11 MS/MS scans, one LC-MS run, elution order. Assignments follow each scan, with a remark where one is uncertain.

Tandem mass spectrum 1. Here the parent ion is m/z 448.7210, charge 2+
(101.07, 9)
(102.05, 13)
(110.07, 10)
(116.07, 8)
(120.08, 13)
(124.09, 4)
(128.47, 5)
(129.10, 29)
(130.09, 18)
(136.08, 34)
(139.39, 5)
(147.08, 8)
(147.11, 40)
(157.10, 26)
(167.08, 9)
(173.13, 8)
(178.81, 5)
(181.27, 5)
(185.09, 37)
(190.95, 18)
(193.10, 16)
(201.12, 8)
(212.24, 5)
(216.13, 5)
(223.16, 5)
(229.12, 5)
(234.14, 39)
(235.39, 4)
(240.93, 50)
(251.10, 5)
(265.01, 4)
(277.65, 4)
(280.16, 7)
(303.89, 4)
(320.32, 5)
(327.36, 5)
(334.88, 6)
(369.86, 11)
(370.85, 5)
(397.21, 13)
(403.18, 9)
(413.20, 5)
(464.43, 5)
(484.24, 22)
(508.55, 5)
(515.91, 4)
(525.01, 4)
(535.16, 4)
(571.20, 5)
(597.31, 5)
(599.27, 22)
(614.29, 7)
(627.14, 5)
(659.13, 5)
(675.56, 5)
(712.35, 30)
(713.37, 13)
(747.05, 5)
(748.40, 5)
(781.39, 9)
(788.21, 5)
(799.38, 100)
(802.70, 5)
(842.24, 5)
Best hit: PSIDSYSK
Certainty: 0.99
Peak identities: 129.10 [y1-H2O+] | 130.09 [y1-NH3+] | 136.08 [immonium Y] | 147.11 [y1+] | 157.10 [a2+] | 167.08 [b2-H2O+] | 173.13 [SI-CO internal] | 185.09 [b2+] | 201.12 [SI internal] | 216.13 [y2-H2O+] | 229.12 [ID internal] | 234.14 [y2+] | 251.10 [SY internal] | 280.16 [b3-H2O+] | 397.21 [y3+] | 403.18 [SIDS internal] | 413.20 [b4+] | 484.24 [y4+] | 599.27 [y5+] | 712.35 [y6+] | 799.38 [y7+]

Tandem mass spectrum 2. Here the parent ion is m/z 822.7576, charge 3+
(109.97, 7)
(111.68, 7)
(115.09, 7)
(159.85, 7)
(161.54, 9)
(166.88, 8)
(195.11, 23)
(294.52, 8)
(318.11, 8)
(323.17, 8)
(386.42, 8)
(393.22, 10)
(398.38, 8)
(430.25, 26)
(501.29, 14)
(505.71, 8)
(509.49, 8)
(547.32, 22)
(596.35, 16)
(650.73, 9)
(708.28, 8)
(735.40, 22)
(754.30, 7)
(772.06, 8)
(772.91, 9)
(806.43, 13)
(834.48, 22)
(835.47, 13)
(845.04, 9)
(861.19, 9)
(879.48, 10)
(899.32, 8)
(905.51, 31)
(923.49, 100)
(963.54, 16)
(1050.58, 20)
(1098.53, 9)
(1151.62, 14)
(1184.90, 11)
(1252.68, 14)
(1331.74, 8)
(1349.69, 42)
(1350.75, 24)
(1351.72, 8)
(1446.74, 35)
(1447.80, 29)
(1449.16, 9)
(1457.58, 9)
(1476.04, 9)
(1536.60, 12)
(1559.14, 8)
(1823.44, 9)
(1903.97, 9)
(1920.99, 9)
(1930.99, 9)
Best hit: KPAPTTPETPPPTTSEVSTPTTTK
Certainty: 0.60
Peak identities: 547.32 [y5+] | 923.49 [b9+] | 1349.69 [y13+] | 1446.74 [y14+]

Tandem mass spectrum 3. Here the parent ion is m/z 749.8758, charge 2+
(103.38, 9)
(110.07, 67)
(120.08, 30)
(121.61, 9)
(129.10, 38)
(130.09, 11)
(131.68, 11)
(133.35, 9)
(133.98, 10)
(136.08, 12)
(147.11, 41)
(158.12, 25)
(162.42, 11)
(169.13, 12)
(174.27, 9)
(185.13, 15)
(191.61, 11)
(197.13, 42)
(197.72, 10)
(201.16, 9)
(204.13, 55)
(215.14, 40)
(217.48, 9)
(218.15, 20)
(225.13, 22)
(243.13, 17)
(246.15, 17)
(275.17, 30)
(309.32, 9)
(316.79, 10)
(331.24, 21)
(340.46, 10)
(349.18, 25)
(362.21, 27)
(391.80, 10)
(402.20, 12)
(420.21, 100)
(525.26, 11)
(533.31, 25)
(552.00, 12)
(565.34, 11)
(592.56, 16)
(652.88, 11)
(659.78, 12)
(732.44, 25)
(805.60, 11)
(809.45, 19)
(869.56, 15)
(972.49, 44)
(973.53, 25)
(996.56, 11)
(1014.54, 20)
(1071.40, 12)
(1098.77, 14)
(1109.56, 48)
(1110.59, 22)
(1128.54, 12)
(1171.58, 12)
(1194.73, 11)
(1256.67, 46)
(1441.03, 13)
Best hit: [Acetyl]-SLFHYRQYSAGK
Certainty: 0.99
Peak identities: 110.07 [immonium H] | 120.08 [immonium F] | 129.10 [y1-H2O+] | 130.09 [y1-NH3+] | 136.08 [immonium Y] | 147.11 [y1+] | 204.13 [y2+] | 215.14 [a2+] | 225.13 [b2-H2O+] | 243.13 [b2+] | 275.17 [y3+] | 362.21 [y4+] | 525.26 [y5+] | 972.49 [y8+] | 1109.56 [y9+]

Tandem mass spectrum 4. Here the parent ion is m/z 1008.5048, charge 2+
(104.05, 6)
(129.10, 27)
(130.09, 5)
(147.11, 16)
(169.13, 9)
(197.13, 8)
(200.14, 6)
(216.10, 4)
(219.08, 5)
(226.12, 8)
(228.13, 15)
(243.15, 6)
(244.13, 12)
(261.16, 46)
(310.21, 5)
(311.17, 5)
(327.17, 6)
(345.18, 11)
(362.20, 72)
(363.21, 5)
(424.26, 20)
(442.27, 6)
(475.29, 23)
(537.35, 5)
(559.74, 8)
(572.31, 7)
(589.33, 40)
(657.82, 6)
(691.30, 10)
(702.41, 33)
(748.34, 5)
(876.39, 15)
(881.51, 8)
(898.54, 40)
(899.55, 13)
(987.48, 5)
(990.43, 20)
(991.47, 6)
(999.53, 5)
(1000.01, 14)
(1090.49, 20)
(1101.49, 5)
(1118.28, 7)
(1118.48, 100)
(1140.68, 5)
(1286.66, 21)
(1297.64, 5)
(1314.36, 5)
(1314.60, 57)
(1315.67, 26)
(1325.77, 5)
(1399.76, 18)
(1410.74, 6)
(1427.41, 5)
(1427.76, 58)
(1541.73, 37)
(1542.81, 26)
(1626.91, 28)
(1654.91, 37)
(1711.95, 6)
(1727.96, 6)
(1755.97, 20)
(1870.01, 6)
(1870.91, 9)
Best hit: MSMANRGQNQPVLNITNK
Certainty: 0.99
Peak identities: 104.05 [immonium M] | 129.10 [y1-H2O+] | 130.09 [y1-NH3+] | 147.11 [y1+] | 169.13 [PV-CO internal] | 197.13 [PV internal] | 200.14 [LN-CO internal] | 216.10 [TN internal] | 219.08 [b2+] | 226.12 [QP internal] | 228.13 [LN internal] | 243.15 [y2-H2O+] | 244.13 [y2-NH3+] | 261.16 [y2+] | 310.21 [PVL internal] | 345.18 [y3-NH3+] | 362.20 [y3+] | 424.26 [PVLN internal] | 475.29 [y4+] | 589.33 [y5+] | 691.30 [b6+] | 702.41 [y6+] | 876.39 [b8+] | 881.51 [y8-NH3+] | 898.54 [y8+] | 990.43 [b9+] | 1000.01 [prec-NH3++] | 1090.49 [a10+] | 1118.48 [b10+] | 1314.60 [b12+] | 1541.73 [b14+]

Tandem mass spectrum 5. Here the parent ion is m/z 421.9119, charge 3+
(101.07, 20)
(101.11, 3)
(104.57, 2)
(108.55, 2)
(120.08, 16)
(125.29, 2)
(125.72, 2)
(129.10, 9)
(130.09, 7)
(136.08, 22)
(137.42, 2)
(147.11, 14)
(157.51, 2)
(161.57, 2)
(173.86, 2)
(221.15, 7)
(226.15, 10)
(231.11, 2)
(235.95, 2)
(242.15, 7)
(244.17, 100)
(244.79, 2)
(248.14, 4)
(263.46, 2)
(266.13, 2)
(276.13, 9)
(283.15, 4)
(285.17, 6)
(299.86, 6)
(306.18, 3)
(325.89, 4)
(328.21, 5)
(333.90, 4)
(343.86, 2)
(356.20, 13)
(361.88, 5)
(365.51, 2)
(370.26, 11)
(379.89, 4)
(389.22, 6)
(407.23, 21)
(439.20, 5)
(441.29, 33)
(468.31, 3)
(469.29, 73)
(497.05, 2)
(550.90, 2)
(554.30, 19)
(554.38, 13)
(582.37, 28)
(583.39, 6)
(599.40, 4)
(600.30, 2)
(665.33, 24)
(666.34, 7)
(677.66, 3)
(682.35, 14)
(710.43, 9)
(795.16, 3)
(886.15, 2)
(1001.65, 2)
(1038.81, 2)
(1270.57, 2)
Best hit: AGRAILQFYPK
Certainty: 0.99
Peak identities: 101.07 [a2+] | 101.11 [immonium K] | 120.08 [immonium F] | 129.10 [y1-H2O+] | 130.09 [y1-NH3+] | 136.08 [immonium Y] | 147.11 [y1+] | 226.15 [y2-H2O+] | 242.15 [LQ internal] | 244.17 [y2+] | 248.14 [QF-CO internal] | 276.13 [QF internal] | 285.17 [b3+] | 328.21 [a4+] | 356.20 [b4+] | 389.22 [y3-H2O+] | 407.23 [y3+] | 439.20 [QFY internal] | 441.29 [a5+] | 469.29 [b5+] | 582.37 [b6+] | 665.33 [y5-NH3+] | 682.35 [y5+] | 710.43 [b7+]

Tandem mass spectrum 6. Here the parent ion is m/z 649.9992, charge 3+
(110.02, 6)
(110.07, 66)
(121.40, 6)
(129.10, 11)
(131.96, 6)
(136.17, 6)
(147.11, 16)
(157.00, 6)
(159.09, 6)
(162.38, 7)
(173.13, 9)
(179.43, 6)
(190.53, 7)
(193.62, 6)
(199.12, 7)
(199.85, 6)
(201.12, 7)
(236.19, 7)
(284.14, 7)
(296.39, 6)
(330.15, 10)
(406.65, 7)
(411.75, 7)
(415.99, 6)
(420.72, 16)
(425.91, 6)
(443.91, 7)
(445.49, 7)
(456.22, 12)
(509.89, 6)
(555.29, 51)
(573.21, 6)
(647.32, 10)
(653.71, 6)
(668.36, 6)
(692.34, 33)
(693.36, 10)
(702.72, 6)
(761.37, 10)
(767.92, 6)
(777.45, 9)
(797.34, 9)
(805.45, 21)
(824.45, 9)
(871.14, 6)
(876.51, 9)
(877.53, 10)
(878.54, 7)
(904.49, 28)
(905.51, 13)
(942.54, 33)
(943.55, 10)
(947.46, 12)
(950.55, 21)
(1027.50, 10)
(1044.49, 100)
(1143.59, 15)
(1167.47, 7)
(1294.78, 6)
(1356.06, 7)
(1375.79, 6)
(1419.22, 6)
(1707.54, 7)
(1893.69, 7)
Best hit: [Acetyl]-RGAEVHLVPWNHDFTK
Certainty: 0.99
Peak identities: 110.07 [immonium H] | 129.10 [y1-H2O+] | 147.11 [y1+] | 159.09 [immonium W] | 199.12 [b1+] | 284.14 [PW internal] | 456.22 [b4+] | 555.29 [b5+] | 647.32 [y5+] | 692.34 [b6+] | 761.37 [y6+] | 904.49 [b8+] | 1044.49 [y8+]

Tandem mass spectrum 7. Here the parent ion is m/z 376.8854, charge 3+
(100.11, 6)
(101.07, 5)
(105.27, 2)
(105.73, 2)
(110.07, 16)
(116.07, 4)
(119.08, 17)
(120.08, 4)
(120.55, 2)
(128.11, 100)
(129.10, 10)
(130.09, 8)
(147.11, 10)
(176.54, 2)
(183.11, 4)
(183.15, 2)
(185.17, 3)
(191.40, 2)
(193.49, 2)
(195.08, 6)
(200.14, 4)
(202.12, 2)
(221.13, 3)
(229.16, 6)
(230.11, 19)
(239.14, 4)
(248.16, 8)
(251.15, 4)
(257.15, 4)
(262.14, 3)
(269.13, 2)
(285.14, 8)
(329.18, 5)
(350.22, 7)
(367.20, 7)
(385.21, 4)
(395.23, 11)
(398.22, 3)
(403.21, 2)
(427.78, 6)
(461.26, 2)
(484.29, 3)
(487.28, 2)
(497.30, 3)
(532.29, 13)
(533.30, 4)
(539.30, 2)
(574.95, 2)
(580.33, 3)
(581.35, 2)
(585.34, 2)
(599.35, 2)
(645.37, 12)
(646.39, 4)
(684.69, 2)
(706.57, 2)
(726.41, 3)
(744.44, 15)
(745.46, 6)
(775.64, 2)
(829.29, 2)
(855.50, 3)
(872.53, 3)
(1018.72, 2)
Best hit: [Acetyl]-ITQVLHFTK
Certainty: 0.99
Peak identities: 101.07 [immonium Q] | 110.07 [immonium H] | 116.07 [y2-NH3++] | 120.08 [immonium F] | 128.11 [a1+] | 129.10 [y1-H2O+] | 130.09 [y1-NH3+] | 147.11 [y1+] | 202.12 [TQ-CO internal] | 229.16 [a2+] | 230.11 [TQ internal] | 239.14 [b2-H2O+] | 248.16 [y2+] | 251.15 [LH internal] | 257.15 [b2+] | 285.14 [HF internal] | 329.18 [TQV internal] | 350.22 [VLH internal] | 367.20 [b3-H2O+] | 385.21 [b3+] | 395.23 [y3+] | 487.28 [y8++] | 532.29 [y4+] | 580.33 [b5-NH3+] | 645.37 [y5+] | 744.44 [y6+]

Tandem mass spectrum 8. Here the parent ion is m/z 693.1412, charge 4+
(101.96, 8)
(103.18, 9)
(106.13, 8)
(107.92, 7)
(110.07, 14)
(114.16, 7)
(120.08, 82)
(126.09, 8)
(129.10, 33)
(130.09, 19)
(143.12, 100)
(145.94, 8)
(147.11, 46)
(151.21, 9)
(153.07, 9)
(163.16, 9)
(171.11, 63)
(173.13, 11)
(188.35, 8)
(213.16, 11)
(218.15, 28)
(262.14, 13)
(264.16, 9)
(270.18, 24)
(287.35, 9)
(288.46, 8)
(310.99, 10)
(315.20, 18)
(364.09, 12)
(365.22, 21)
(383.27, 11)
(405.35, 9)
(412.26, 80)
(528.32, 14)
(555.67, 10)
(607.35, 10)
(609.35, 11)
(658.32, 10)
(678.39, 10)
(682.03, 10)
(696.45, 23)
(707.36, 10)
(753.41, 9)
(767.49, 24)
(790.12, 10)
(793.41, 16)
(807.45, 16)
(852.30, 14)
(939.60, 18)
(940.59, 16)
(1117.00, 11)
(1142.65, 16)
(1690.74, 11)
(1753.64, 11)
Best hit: AVVLAANHFGRFFTGQITAAGKVPPAK with an M+1 precursor
Certainty: 0.90
Peak identities: 110.07 [immonium H] | 120.08 [immonium F] | 129.10 [y1-H2O+] | 130.09 [y1-NH3+] | 143.12 [a2+] | 147.11 [y1+] | 171.11 [b2+] | 213.16 [VL internal] | 218.15 [y2+] | 270.18 [b3+] | 315.20 [y3+] | 365.22 [VPPA internal] | 383.27 [b4+] | 412.26 [y4+] | 696.45 [y7+] | 753.41 [b22+++]

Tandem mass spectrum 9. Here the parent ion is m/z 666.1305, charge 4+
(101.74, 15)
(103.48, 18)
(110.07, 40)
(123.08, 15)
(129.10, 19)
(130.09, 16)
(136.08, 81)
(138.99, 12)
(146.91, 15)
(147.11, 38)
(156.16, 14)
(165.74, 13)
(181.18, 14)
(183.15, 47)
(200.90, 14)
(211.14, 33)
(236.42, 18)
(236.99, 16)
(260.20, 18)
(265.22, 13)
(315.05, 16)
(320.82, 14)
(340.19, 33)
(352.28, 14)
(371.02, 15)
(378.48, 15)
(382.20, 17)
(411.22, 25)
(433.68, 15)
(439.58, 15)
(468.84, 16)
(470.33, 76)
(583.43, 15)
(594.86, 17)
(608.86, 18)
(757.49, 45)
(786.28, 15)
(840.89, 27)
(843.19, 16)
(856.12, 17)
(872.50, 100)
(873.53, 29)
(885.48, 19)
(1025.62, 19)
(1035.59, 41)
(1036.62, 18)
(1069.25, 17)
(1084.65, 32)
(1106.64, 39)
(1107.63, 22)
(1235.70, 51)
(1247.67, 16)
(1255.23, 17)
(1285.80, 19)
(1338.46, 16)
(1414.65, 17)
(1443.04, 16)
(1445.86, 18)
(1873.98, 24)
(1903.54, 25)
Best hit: NRLRNQVVHVPLEAYDSSLPLIK
Certainty: 0.90
Peak identities: 110.07 [immonium H] | 129.10 [y1-H2O+] | 130.09 [y1-NH3+] | 136.08 [immonium Y] | 147.11 [y1+] | 260.20 [y2+] | 340.19 [PLE internal] | 411.22 [PLEA internal] | 470.33 [y4+] | 583.43 [y5+] | 608.86 [b10++] | 757.49 [y7+] | 872.50 [y8+] | 1035.59 [y9+]

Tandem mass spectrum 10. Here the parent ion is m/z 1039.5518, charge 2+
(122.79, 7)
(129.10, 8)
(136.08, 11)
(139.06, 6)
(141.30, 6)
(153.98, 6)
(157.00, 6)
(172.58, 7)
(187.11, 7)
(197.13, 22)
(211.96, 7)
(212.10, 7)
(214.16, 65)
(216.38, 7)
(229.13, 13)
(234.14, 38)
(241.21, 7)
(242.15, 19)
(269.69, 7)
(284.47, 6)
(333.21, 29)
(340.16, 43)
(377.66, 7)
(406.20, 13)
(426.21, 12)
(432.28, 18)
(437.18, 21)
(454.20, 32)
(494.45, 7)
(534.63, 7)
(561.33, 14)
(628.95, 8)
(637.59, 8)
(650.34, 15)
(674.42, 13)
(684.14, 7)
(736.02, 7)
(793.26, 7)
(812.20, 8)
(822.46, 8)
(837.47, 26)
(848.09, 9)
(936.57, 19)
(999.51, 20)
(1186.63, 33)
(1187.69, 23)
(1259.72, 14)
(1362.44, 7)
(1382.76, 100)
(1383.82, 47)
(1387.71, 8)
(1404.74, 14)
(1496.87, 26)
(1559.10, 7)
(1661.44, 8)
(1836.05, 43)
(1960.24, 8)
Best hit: QLPGGQNPVSYVYLEVVSK with an M+1 precursor
Certainty: 0.90
Peak identities: 129.10 [y1-H2O+] | 136.08 [immonium Y] | 212.10 [PGG internal] | 214.16 [a2+] | 234.14 [y2+] | 242.15 [b2+] | 333.21 [y3+] | 340.16 [QNP internal] | 406.20 [YLE internal] | 432.28 [y4+] | 561.33 [y5+] | 674.42 [y6+] | 837.47 [y7+] | 1186.63 [y10+] | 1382.76 [y12+]

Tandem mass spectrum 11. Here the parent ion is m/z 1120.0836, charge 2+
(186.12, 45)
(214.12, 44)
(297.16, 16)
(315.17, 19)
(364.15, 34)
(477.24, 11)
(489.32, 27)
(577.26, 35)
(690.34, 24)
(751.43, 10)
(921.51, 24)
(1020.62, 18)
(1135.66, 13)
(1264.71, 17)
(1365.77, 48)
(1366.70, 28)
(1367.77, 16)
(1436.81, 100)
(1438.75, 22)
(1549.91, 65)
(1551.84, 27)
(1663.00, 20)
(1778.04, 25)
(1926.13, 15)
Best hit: NVTFDIIATEDVGIFDVRSK
Certainty: 0.90
Peak identities: 186.12 [a2+] | 214.12 [b2+] | 297.16 [b3-H2O+] | 315.17 [b3+] | 364.15 [TFD internal] | 489.32 [y4+] | 577.26 [b5+] | 690.34 [b6+] | 921.51 [y8+]

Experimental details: The sample was sourced from Homo sapiens. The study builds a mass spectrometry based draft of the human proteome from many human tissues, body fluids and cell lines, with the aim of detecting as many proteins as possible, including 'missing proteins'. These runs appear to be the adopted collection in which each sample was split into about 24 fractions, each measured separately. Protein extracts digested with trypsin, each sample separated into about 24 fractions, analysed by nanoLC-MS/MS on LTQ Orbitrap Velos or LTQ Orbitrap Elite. Proteolysis was carried out with trypsin. Fragmented using HCD.